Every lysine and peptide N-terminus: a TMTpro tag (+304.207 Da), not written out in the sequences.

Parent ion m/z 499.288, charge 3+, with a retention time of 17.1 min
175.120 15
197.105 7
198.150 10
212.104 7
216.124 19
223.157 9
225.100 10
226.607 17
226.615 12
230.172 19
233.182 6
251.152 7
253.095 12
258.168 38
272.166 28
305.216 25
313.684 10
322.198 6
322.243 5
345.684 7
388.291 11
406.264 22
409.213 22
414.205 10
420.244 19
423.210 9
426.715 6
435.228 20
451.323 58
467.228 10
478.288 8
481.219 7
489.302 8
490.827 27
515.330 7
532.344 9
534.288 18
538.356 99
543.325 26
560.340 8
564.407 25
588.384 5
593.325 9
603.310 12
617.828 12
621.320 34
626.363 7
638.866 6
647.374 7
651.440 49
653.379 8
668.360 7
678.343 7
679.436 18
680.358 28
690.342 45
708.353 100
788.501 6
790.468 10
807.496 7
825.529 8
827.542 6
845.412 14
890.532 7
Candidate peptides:
- DNSSHLSK (high)
Formula: C51[13C]14H108N14[15N]4O21
Share of listed intensity explained: 51%
Cleavages seen: 7 of 7
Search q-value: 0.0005
Protein match: Adenomatous polyposis coli protein 2 (Apc2, Q9Z1K7)
Position in protein: 31-38
Protein's organism: Mus musculus
Precursor neutral mass: 1494.842 Da
Interpreted peaks: 197.11 (SH-CO internal) | 223.16 (HL-CO internal) | 225.10 (SH internal) | 251.15 (HL internal) | 305.22 (whole tag) | 414.21 (b5-H2O^2) | 420.24 (b1) | 423.21 (b5^2) | 451.32 (y1) | 534.29 (b2) | 538.36 (y2) | 593.33 (a3) | 603.31 (b3-H2O) | 621.32 (b3) | 651.44 (y3) | 680.36 (a4) | 690.34 (b4-H2O) | 708.35 (b4) | 788.50 (y4) | 845.41 (b5)

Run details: Sample source (organism): Mus musculus. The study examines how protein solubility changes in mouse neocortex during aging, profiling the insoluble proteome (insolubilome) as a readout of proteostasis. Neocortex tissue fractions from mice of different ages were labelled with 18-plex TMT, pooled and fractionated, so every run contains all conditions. Experimental condition: run type: fraction series; material: neocortex; fraction: basic pH fraction 64. Protein cleavage by trypsin. The instrument in this experiment was Orbitrap Exploris 480; ions were fragmented by HCD.